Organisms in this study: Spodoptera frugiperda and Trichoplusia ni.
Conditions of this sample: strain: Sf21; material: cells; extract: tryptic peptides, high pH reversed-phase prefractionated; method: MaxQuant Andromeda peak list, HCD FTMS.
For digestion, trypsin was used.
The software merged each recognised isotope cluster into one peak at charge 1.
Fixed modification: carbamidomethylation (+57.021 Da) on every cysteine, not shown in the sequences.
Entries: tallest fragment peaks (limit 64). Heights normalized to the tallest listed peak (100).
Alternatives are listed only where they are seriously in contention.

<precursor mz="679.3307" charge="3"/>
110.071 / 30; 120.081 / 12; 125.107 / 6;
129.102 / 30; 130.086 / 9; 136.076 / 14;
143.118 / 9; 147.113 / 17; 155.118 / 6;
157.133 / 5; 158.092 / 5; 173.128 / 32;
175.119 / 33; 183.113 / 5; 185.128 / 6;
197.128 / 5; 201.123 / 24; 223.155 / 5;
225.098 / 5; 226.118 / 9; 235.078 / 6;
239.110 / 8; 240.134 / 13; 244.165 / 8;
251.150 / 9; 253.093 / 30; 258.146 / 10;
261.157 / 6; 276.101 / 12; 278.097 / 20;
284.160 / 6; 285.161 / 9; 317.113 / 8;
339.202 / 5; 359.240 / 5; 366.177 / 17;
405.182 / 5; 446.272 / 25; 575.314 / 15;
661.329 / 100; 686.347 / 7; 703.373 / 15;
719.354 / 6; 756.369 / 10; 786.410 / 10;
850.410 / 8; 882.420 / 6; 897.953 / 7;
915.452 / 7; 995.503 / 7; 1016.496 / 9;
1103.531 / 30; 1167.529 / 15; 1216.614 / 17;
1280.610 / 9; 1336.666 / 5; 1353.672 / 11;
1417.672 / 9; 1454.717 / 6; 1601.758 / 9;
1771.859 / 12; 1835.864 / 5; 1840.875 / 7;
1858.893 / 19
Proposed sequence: LSGIM[Oxidation]THLSTEM[Oxidation]QESALR, 99%
Chemical formula: C83H142N24O31S2; Calculated mass: 2034.9714 Da; Share of listed intensity explained: 50%; Bond coverage: 11 of 17; From protein: Mediator of RNA polymerase II transcription subunit 23 (LOC118264556, A0A9R0CY03); Protein positions: 45-62; Species: Spodoptera frugiperda
Explained peaks: Imm-H at 110.071, y1-NH3 at 158.092, a2 at 173.128, y1 at 175.119, b2-H2O at 183.113, b2 at 201.123, b3-H2O at 240.134, b3 at 258.146, y3 at 359.240, internal SGIM[Oxidation] at 405.182, y4 at 446.272, y5 at 575.314, y6-NH3 at 686.347, y6 at 703.373, b7 at 756.369, y7-CH4SO at 786.410, y7 at 850.410, y8-CH4SO at 915.452, y9-CH4SO at 1016.496, y10-CH4SO at 1103.531, y10 at 1167.529, y11-CH4SO at 1216.614, y11 at 1280.610, y12-CH4SO at 1353.672, y12 at 1417.672, y13-CH4SO at 1454.717, y14-CH4SO at 1601.758, y16-CH4SO at 1771.859, y16 at 1835.864, y17-CH4SO at 1858.893